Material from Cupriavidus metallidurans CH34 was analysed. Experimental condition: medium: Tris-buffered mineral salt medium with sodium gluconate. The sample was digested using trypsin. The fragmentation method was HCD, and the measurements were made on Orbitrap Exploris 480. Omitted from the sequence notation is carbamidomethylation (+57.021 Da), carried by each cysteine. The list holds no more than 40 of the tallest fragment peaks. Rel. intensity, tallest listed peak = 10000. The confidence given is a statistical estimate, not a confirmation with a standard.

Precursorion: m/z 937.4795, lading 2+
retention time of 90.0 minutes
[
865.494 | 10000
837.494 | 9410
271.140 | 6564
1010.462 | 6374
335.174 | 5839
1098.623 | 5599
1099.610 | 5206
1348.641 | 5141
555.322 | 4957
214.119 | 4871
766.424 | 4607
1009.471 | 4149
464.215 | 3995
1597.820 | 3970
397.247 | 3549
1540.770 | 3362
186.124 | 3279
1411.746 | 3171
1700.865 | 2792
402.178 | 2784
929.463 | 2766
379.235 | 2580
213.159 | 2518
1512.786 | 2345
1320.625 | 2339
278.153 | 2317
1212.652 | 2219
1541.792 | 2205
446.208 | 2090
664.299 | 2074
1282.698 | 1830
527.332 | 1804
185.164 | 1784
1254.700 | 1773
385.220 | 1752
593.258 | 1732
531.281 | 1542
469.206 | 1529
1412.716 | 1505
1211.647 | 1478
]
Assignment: RVEGLPNVPTFAEEGMK
How sure: confident, 99%
Lower-ranked matches: none in contention
Elemental formula: C82H132N22O26S; Monoisotopic mass: 1872.9404 Da; Mass error: +2.2 ppm; Bonds covered: 9 of 16; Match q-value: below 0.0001; From protein: Extra-cytoplasmic Solute Receptor (bug, Q1LP56); Position in protein: 261-277; Taxon: Cupriavidus metallidurans
Fragment ions:
[
865.494 | 10000 (b8)
837.494 | 9410 (a8)
271.140 | 6564 (?)
1010.462 | 6374 (?)
335.174 | 5839 (y3)
1098.623 | 5599 (?)
1099.610 | 5206 (?)
1348.641 | 5141 (?)
555.322 | 4957 (b5)
214.119 | 4871 (?)
766.424 | 4607 (b7)
1009.471 | 4149 (y9)
464.215 | 3995 (y4)
1597.820 | 3970 (?)
397.247 | 3549 (?)
1540.770 | 3362 (?)
186.124 | 3279 (?)
1411.746 | 3171 (?)
1700.865 | 2792 (?)
402.178 | 2784 (?)
929.463 | 2766 (?)
379.235 | 2580 (?)
213.159 | 2518 (?)
1512.786 | 2345 (?)
1320.625 | 2339 (?)
278.153 | 2317 (y2)
1212.652 | 2219 (?)
1541.792 | 2205 (?)
446.208 | 2090 (y4-H2O)
664.299 | 2074 (y6)
1282.698 | 1830 (?)
527.332 | 1804 (a5)
185.164 | 1784 (?)
1254.700 | 1773 (?)
385.220 | 1752 (b3)
593.258 | 1732 (y5)
531.281 | 1542 (?)
469.206 | 1529 (?)
1412.716 | 1505 (?)
1211.647 | 1478 (?)
]